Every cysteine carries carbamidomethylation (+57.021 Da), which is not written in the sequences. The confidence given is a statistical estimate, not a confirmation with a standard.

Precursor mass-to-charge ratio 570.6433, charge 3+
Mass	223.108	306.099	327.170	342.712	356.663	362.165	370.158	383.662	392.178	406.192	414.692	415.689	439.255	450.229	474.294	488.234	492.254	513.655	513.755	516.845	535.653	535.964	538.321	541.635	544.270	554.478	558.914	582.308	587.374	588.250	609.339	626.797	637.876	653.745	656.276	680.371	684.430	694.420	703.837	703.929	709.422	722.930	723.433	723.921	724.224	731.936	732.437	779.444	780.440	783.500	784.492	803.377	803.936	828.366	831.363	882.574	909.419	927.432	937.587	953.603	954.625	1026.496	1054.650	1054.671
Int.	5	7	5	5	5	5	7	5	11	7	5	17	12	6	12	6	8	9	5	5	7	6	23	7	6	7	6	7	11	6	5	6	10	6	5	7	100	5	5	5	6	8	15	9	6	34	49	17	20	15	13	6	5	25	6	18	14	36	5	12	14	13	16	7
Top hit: SCGLTHTAVVPLDLVK
Conf.: confident
Chemical formula: C75H128N20O23S | Theoretical neutral mass: 1708.9182 Da | Precursor error: -5.9 ppm | Matched intensity: 61% | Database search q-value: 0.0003 | Termini: one end was not made by the enzyme | Stretches of unproven order: G3-H6, D13-K16
What each peak is: [(342.71, "y6^2"), (370.16, "b7-H2O^2"), (414.69, "b8^2"), (439.26, "int. PLDL"), (474.29, "y4"), (513.76, "b10^2"), (538.32, "int. PLDLV"), (541.64, "y15^3"), (587.37, "y5"), (637.88, "y12-H2O^2"), (656.28, "b6"), (684.43, "y6"), (694.42, "y13-H2O^2"), (722.93, "y14-H2O^2"), (723.43, "y14-NH3^2"), (731.94, "y14^2"), (732.44, "y14^2+i"), (783.50, "y7"), (828.37, "b8"), (882.57, "y8"), (909.42, "b9-H2O"), (927.43, "b9"), (953.60, "y9"), (1026.50, "b10"), (1054.65, "y10")]

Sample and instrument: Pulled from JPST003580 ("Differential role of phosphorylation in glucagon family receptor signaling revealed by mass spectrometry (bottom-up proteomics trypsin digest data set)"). Sample: Homo sapiens. The sample: strain: FreeStyle 293-F; material: cells; treatment: vehicle (DMSO); time: 10 min. The digest was prepared with trypsin.